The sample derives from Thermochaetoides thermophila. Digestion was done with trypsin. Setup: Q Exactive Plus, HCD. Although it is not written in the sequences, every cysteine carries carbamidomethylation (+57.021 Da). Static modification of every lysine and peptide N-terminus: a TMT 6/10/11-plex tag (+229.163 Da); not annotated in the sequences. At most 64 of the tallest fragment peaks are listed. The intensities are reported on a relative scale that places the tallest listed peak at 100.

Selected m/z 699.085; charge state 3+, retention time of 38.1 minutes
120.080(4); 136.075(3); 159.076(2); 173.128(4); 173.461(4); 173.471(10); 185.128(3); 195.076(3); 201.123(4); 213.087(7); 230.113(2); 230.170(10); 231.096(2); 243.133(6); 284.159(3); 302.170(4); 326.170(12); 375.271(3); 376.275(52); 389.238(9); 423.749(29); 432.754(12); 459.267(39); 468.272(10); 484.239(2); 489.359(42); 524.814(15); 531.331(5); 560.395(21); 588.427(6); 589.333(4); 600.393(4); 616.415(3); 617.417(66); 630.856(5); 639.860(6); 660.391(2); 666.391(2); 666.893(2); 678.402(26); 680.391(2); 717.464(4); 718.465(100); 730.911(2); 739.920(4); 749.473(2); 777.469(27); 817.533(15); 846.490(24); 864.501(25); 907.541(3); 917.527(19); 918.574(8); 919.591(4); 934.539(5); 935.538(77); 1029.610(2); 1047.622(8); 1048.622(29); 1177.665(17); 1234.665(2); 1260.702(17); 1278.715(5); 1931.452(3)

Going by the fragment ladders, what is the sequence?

The precursor m/z of 699.085 at charge 3+ translates to a neutral mass of 2094.233 Da.

From the C-terminus, the y series, with water plus one proton (19.018) as its origin:
y1 376.275: +357.257 = K(+229.16)
y2 489.359: +113.084 = L/I
y3 560.395: +71.036 = A
y4 617.417: +57.022 = G
y5 718.465: +101.048 = T
y6 817.533: +99.068 = V
y7 918.574: +101.041 = T
y8 1047.622: +129.048 = tentatively E
Beyond the last y ion, up to the whole peptide (MH+): 1047.62 = a stretch that the mass alone does not identify

Here is the b series, read from the N-terminus and starting from a proton (1.007):
b 531.331: +530.324 = a stretch that the mass alone does not identify
b 678.402: +147.071 = F
b 777.469: +99.067 = V
b 864.501: +87.032 = S
b 935.538: +71.037 = A
b 1048.622: +113.084 = L/I
b 1177.665: +129.043 = tentatively E
b 1278.715: +101.050 = T

These singly charged ions give only part of the sequence: <530.324>FVSAL<129.043>TVTGALK. Each L may be isoleucine.

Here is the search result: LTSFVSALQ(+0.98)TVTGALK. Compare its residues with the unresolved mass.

530.324: (+229.16)-LTS, 530.327 by calculation
129.043: Q(+0.98), 129.043 by calculation
Calculated mass 2094.234 Da; observed 2094.233 Da.

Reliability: 99%
Matched peaks: y(5)+ at 718.47; b(7)+ at 935.54; y(4)+ at 617.42; y(1)+ at 376.28; y(2)+ at 489.36; b(8)+ at 1048.62; b(5)+ at 777.47; b(4)+ at 678.40; b(6)+ at 864.50; b(6)-H2O+ at 846.49; y(3)+ at 560.40; b(7)-H2O+ at 917.53; b(9)+ at 1177.67; b(10)-H2O+ at 1260.70; y(6)+ at 817.53; whole tag at 230.17; y(7)+ at 918.57; y(8)+ at 1047.62; internal-Q(+0.98)T-H2O at 213.09; internal-LQ(+0.98) at 243.13; b(3)+ at 531.33; b(10)+ at 1278.72; internal-TV at 201.12; internal-TVT at 302.17; y(4)-NH3+ at 600.39; immonium F at 120.08; internal-TV-CO at 173.13; internal-TVT-H2O at 284.16; a(7)+ at 907.54; internal-AL at 185.13; internal-Q(+0.98)T at 231.10; a(5)+ at 749.47; internal-TGA at 230.11; internal-SA at 159.08; y(8)-H2O+ at 1029.61; b(4)-H2O+ at 660.39